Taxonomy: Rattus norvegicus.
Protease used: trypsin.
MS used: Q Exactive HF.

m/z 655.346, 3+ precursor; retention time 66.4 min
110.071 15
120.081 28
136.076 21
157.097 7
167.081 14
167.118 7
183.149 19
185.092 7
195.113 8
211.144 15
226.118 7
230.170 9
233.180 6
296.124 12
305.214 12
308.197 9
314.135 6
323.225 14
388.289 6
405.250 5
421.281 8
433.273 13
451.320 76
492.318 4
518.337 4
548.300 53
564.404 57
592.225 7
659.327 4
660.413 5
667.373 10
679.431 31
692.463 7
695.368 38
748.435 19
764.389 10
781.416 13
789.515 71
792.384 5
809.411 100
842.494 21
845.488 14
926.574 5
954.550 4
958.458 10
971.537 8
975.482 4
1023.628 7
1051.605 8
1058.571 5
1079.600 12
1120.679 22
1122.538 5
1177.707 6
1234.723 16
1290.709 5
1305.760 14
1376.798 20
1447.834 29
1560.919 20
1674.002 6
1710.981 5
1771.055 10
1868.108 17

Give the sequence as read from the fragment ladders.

A neutral mass of 1963.016 Da follows from the precursor at m/z 655.346 with charge 3+.

y series from the C-terminal end, starting value H2O + H+ (19.018):
y1 451.320: +432.302 = K(+304.21)
y2 564.404: +113.084 = L/I
y3 679.431: +115.027 = D
y4 842.494: +163.063 = Y
y5 971.537: +129.043 = E
y6 1058.571: +87.034 = S
Taking the last y ion from MH+ leaves 905.45 = residues left unassigned

b series, N-terminal residue first, counted from a proton (1.007):
b1 433.273: +432.266 = Q with the terminal +304.21
b2 548.300: +115.027 = D
b3 695.368: +147.068 = F
b4 809.411: +114.043 = N
b 1122.538: +313.127 = residues left unassigned

The complement of y 1058.571 lies 97.05 from b 809.411: P

The spectrum matches [TMTpro]-QDFNPSEYDLK[TMTpro], whose calculated mass is 1963.018 Da. The steps do not tell L from I, so the letters chosen there are not shown by the ladders.

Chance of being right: 99%
Identified fragments:
y1 +K[TMTpro]: 451.320
y2 +L: 564.404
y3 +D: 679.431
y4 +Y: 842.494
y5 +E: 971.537
y6 +S: 1058.571
b1 +[TMTpro]-Q: 433.273
b2 +D: 548.300
b3 +F: 695.368
b4 +N: 809.411
b7 +PSE: 1122.538
b4-NH3: 792.384
b6-H2O: 975.482
a3: 667.373
a4: 781.416
PS-CO internal: 157.097
PS-H2O internal: 167.081
PS internal: 185.092
PSE-H2O internal: 296.124
PSE internal: 314.135
PSEYD internal: 592.225
imm. F: 120.081
imm. Y: 136.076
cleaved tag: 305.214